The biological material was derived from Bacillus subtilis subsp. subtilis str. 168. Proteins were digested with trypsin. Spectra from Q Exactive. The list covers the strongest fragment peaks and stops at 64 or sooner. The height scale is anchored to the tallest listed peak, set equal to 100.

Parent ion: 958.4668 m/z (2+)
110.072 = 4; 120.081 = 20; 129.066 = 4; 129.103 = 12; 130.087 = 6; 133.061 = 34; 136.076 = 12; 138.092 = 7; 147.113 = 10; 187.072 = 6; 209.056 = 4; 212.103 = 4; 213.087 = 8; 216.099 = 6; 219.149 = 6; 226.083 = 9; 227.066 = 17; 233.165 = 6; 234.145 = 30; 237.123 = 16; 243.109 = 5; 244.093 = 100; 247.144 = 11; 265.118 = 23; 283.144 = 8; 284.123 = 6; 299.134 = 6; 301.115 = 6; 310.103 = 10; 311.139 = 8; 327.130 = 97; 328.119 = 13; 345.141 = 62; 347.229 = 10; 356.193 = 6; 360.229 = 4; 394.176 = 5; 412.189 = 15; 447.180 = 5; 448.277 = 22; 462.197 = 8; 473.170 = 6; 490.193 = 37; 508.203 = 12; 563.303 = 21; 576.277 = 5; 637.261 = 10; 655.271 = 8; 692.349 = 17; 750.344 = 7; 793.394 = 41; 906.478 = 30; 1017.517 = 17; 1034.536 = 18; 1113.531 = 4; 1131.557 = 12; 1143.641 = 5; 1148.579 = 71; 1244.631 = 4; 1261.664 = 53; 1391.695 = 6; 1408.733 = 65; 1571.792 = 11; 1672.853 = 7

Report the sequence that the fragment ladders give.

Since the precursor at m/z 958.4668 has charge 2+, its neutral mass is 1914.919 Da.

The y ions, taken from the C-terminus, build up from water plus a proton (19.018):
y1 147.113: +128.095 = K
y2 234.145: +87.032 = S
y3 347.229: +113.084 = L/I
y4 448.277: +101.048 = T
y5 563.303: +115.026 = D
y6 692.349: +129.046 = E
y7 793.394: +101.045 = T
y8 906.478: +113.084 = L/I
y9 1034.536: +128.058 = Q
y10 1148.579: +114.043 = N
y11 1261.664: +113.085 = L/I
y12 1408.733: +147.069 = F
y13 1571.792: +163.059 = Y
y14 1672.853: +101.061 = T
Last y ion to whole peptide (MH+): 243.07 = possibly D + Q, or E + N (order not shown)

The b ladder begins at 1.007 (a proton) and is read from the N-terminus:
b2 244.093: +243.086 = possibly D + Q, or E + N, or G + W (order not shown)
b3 345.141: +101.048 = T
b4 508.203: +163.062 = Y
b5 655.271: +147.068 = F

So far the sequence reads <gap 243.086>TYFLNQLTEDTLSK, with masses in place of the unread parts. Any L could be I.

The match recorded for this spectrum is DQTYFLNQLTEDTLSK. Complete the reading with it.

243.086: DQ, 243.086 by calculation
Its calculated mass is 1914.921 Da, and the precursor gives 1914.919.

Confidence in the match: confident
Fragment assignments: immonium F at 120.08, y1-H2O at 129.10, y1-NH3 at 130.09, immonium Y at 136.08, y1 at 147.11, a2 at 216.10, b2-H2O at 226.08, b2-NH3 at 227.07, y2 at 234.15, int. TY-CO at 237.12, int. NQ at 243.11, b2 at 244.09, int. TY at 265.12, int. YF-CO at 283.14, int. YF at 311.14, b3-H2O at 327.13, b3 at 345.14, y3 at 347.23, int. LNQ at 356.19, int. TYF-H2O at 394.18, int. TYF at 412.19, y4 at 448.28, b4-H2O at 490.19, b4 at 508.20, y5 at 563.30, b5-H2O at 637.26, b5 at 655.27, y6 at 692.35, b6-H2O at 750.34, y7 at 793.39, y8 at 906.48, y9-NH3 at 1017.52, y9 at 1034.54, y10-NH3 at 1131.56, y10 at 1148.58, y11-NH3 at 1244.63, y11 at 1261.66, y12-NH3 at 1391.70, y12 at 1408.73, y13 at 1571.79, y14 at 1672.85